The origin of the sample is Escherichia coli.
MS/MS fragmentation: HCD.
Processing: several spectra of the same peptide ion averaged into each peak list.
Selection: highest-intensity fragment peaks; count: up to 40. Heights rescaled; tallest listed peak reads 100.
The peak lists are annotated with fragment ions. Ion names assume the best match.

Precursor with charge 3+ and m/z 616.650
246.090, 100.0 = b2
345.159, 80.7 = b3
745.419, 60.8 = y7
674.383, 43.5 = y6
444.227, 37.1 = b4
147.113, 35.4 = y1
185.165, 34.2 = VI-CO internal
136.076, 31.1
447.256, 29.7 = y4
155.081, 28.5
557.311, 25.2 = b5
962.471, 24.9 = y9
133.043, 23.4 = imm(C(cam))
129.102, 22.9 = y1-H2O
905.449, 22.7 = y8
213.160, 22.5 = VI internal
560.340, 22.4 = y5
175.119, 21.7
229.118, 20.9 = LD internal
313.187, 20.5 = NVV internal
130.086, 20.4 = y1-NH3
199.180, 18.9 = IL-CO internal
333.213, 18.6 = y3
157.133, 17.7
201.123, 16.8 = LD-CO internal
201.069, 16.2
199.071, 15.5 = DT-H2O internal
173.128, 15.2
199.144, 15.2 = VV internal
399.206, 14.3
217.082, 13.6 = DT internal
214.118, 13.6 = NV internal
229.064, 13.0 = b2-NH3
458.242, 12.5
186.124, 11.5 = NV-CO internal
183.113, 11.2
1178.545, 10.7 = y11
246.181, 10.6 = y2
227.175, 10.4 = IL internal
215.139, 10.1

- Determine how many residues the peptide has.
  Residue count: 17.

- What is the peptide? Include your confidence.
  MNVVILDTGC[+57.0215]ANLNSVK, probability 0.99

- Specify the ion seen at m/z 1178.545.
  m/z: 1178.545 | Ion: y11 | Description: the last 11 residues (DTGCANLNSVK), charge 1+